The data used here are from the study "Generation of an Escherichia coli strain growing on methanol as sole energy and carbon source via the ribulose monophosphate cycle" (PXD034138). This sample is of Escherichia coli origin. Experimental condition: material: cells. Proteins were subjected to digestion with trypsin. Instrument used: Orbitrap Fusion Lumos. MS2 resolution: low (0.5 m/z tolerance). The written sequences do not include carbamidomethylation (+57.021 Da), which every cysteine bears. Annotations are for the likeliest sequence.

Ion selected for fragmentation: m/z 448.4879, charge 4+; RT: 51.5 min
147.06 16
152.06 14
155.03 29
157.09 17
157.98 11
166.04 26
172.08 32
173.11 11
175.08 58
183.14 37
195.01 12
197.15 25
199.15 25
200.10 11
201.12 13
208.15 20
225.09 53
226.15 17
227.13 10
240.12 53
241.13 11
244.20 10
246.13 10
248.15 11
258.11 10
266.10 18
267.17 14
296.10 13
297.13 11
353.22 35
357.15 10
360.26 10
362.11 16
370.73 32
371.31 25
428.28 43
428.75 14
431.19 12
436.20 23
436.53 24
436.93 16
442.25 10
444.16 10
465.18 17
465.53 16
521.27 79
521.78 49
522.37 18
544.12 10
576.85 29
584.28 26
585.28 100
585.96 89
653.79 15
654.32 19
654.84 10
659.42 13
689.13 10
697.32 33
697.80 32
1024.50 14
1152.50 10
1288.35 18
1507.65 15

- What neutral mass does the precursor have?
  The value is 1789.922 Da, the product of (m/z − 1.00728) and 4.

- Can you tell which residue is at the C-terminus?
  R, arginine.

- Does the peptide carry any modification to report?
  None.

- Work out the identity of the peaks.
  b_2-NH3 (155.03), y_1-H2O (157.09), b_2 (172.08), y_1 (175.08), y_5++ (370.73), y_6++ (428.28), y_10+++ (436.53), parent-H2O++++ (444.16), y_11+++ (465.53), y_8++ (521.27), y_4 (584.28), y_9++ (585.28), y_10++ (654.32), y_11++ (697.32), y_8-NH3 (1024.50), y_9-NH3 (1152.50)

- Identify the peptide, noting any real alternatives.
  GNLISHKGEDRYVFR
Confidence in the match: almost certain

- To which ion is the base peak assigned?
  m/z: 585.28 | Ion: y_9++ | Description: the last 9 residues (KGEDRYVFR), charge 2+